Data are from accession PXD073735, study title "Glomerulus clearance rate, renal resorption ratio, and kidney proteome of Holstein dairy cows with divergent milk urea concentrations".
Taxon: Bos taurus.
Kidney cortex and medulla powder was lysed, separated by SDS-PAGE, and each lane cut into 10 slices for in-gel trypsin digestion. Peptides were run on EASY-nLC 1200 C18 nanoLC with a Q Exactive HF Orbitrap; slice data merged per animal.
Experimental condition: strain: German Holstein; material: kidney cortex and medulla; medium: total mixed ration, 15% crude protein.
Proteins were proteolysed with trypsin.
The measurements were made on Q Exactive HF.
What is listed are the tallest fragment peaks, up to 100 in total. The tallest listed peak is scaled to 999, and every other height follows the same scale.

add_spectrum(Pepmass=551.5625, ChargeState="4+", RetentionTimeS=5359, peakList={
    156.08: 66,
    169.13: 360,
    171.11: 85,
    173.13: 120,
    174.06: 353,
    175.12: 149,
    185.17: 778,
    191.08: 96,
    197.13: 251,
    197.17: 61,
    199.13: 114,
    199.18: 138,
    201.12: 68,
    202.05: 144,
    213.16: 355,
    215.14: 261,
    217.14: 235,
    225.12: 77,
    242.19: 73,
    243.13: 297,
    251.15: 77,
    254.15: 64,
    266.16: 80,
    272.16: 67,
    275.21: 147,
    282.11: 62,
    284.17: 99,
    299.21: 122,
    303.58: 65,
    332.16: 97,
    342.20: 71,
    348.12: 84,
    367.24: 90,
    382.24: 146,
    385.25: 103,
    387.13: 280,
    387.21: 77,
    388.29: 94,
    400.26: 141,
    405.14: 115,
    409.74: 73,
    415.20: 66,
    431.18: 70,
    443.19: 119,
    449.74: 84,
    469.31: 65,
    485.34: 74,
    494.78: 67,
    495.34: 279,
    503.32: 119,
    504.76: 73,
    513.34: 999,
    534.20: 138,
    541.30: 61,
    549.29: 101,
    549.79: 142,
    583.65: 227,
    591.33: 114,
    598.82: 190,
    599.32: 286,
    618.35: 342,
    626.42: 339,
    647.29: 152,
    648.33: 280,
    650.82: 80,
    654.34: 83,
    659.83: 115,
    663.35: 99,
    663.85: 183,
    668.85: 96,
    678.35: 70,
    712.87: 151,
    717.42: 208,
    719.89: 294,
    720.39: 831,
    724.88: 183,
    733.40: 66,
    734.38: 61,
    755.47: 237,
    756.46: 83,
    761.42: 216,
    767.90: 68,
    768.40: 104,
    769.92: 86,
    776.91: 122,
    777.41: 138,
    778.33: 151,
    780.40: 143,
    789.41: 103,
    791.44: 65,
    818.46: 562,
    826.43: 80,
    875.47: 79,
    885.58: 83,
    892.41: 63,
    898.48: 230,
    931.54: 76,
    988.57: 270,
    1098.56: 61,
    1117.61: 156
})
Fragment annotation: 254.15: internal GLT-18, 272.16: internal GLT, 275.21: y2, 299.21: b3, 382.24: b4-18, 385.25: internal GLTL, 387.13: internal W(diox)EG-18, 388.29: y3, 400.26: b4, 405.14: internal W(diox)EG, 409.74: y7^2+, 431.18: internal TVDD, 485.34: a5, 494.78: y9^2+, 495.34: b5-18, 503.32: y4, 513.34: b5, 599.32: b10-18^2+, 618.35: y5, 626.42: b6, 659.83: y11-17^2+, 717.42: y6, 724.88: y12^2+, 755.47: b7, 780.40: y13-18^2+, 789.41: y13^2+, 818.46: y7, 931.54: y8, 988.57: y9, 1117.61: y10
First choice: KGLTLIELW(diox)EGLTVDDIKK (0.90)
Calculated mass: 2202.2148 Da | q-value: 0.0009 | Protein: Succinyl-CoA:3-ketoacid-coenzyme A transferase (OXCT1, A0A3Q1LIX4) | Location: 482-500 | Taxon: Bos taurus | Precursor neutral mass: 2202.221 Da